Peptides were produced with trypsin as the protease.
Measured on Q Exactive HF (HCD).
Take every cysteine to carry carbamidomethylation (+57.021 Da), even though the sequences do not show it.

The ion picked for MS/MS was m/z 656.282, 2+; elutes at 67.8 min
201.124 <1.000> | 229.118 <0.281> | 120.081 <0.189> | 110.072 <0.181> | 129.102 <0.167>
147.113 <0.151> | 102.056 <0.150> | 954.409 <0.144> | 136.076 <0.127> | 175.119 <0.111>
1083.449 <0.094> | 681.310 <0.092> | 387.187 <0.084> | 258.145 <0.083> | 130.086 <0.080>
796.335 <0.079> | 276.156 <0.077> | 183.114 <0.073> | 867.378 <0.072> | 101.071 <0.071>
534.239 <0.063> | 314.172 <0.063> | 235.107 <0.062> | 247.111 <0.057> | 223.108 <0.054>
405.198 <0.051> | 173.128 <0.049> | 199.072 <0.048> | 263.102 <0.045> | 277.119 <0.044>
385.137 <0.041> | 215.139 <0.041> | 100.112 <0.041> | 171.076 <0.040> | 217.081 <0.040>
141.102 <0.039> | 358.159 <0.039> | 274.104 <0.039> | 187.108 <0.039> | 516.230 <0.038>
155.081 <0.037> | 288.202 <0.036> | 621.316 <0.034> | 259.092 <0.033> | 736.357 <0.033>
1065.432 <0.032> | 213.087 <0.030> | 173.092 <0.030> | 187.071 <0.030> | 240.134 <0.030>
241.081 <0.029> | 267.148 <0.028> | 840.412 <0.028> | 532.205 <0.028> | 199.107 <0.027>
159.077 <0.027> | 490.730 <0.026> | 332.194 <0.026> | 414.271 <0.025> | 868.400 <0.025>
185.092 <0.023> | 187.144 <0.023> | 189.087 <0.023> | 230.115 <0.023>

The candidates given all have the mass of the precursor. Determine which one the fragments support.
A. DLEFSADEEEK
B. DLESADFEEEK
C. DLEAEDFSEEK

Option B: DLESADFEEEK.

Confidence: 99%
Fragment assignments: 102.056 = immonium E, 120.081 = immonium F, 129.102 = y1-18, 130.086 = y1-17, 147.113 = y1, 159.077 = internal SA, 187.071 = internal AD, 189.087 = internal ES-28, 199.072 = internal ES-18, 201.124 = a2, 217.081 = internal ES, 229.118 = b2, 235.107 = internal DF-28, 241.081 = internal EE-18, 258.145 = y2-18, 259.092 = internal EE, 263.102 = internal DF, 274.104 = internal SAD, 276.156 = y2, 277.119 = internal FE, 358.159 = b3, 387.187 = y3-18, 405.198 = y3, 516.230 = b5, 534.239 = y4, 681.310 = y5, 796.335 = y6, 867.378 = y7, 954.409 = y8, 1065.432 = y9-18, 1083.449 = y9